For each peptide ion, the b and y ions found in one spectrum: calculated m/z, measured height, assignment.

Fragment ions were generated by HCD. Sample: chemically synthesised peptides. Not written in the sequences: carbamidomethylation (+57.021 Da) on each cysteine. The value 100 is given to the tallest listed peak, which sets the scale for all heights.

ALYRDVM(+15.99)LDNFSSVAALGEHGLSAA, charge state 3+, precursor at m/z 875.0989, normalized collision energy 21
161.092 21 y2
248.124 39 y3
547.271 5 b9²⁺
555.289 5 y6
604.292 15 b10²⁺
635.325 3 y14²⁺
677.827 53 b11²⁺
708.859 3 y15²⁺
718.388 7 b6
721.343 26 b12²⁺
741.353 75 y8
764.859 9 b13²⁺
765.881 4 y16²⁺
814.393 17 b14²⁺
823.394 4 y17²⁺
849.911 42 b15²⁺
854.437 34 y9
865.424 13 b7
885.430 50 b16²⁺
925.474 33 y10
941.972 22 b17²⁺
970.483 7 b18²⁺
978.508 11 b8
996.511 52 y11
1035.004 4 b19²⁺
1093.535 9 b9
1095.579 11 y12
1103.533 6 b20²⁺
1132.044 16 b21²⁺
1182.611 15 y13
1188.586 100 b22²⁺
1207.578 9 b10
1232.102 30 b23²⁺
1269.643 12 y14
1354.646 6 b11
1416.712 6 y15
1441.678 4 b12

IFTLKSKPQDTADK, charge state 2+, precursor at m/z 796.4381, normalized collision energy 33
261.160 58 b2
262.140 28 y2
333.177 11 y3
362.207 49 b3
434.225 37 y4
549.251 19 y5
559.296 18 y10²⁺
615.838 20 y11²⁺
666.362 35 y12²⁺
690.419 12 b6
723.385 26 b13²⁺
739.896 16 y13²⁺
774.363 100 y7
902.458 31 y8
989.490 81 y9
1117.585 51 y10
1331.717 24 y12

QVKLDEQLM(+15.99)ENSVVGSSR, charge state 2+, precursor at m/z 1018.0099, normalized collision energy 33
175.119 22 y1
228.134 25 b2
262.151 18 y2
349.183 14 y3
406.204 100 y4
469.313 18 b4
505.273 51 y5
584.340 16 b5
604.341 16 y6
691.373 18 y7
713.383 6 b6
805.416 40 y8
904.446 59 y16²⁺
934.459 40 y9
953.981 7 y17²⁺
1081.494 31 y10
1194.578 26 y11
1322.637 24 y12
1451.679 18 y13
1566.706 25 y14
1679.791 15 y15

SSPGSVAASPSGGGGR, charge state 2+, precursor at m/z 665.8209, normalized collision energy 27
175.071 1 b2
175.119 1 y1
232.140 1 y2
272.124 1 b3
289.162 1 y3
329.146 1 b4
337.664 1 y8²⁺
346.183 1 y4
403.205 1 y5
416.178 1 b5
458.236 1 y11²⁺
490.237 1 y6
501.752 1 y12²⁺
515.246 3 b6
530.263 1 y13²⁺
578.789 100 y14²⁺
586.283 3 b7
587.290 18 y7
622.305 2 y15²⁺
657.320 6 b8
674.322 17 y8
744.352 2 b9
745.359 17 y9
816.396 25 y10
915.464 6 y11
985.458 1 b12
1002.496 2 y12
1042.480 1 b13
1059.518 3 y13
1156.571 2 y14